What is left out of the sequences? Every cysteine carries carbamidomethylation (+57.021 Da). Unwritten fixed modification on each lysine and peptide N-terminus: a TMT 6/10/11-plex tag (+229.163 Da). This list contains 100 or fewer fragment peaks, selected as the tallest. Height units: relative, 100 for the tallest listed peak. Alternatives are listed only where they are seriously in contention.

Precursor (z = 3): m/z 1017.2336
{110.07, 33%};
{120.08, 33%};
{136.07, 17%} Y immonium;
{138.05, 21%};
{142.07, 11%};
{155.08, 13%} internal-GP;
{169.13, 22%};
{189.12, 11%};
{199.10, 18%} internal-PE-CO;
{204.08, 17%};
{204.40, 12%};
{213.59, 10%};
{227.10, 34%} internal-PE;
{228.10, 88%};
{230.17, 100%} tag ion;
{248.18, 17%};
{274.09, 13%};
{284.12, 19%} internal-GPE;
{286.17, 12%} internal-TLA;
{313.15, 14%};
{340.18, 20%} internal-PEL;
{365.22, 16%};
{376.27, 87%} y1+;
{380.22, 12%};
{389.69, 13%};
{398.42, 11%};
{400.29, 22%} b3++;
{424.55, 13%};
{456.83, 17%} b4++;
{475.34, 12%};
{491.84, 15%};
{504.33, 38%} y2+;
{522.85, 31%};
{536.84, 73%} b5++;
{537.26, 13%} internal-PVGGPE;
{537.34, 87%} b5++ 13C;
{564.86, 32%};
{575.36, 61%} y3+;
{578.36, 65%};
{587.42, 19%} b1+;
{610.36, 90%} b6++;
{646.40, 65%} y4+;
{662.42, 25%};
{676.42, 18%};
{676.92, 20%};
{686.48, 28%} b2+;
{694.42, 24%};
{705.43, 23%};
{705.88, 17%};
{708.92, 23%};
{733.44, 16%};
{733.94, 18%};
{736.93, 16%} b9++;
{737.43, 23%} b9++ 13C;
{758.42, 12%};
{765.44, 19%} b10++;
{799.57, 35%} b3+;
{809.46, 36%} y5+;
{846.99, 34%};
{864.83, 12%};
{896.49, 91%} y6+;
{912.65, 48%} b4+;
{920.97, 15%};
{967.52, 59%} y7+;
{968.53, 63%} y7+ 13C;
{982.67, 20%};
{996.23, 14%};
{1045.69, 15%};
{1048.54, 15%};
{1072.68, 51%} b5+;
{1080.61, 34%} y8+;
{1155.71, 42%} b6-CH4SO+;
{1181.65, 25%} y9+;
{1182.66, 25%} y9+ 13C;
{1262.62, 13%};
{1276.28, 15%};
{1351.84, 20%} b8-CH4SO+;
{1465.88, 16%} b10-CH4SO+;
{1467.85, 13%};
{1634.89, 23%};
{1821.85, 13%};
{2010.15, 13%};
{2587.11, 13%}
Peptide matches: {"KVLICM(+15.99)PVGGPELTLASYAAQK": 0.99}
Molecular formula: C129[13C]12H236N29[15N]3O37S2
Error: -17.5 ppm
Share of listed intensity explained: 60%
Bonds covered: 17 of 21
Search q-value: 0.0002
Taxon: Mus musculus

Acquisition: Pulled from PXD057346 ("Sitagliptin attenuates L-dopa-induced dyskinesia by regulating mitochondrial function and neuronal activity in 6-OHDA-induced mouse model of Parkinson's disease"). Derived from Mus musculus. Experimental condition: run type: fraction series; material: striatum; mixed conditions: vehicle + L-dopa and sitagliptin + L-dopa; fraction: fraction 11. Digestion protease: trypsin. Peptides were fragmented with HCD and the spectra were recorded on Orbitrap Exploris 240.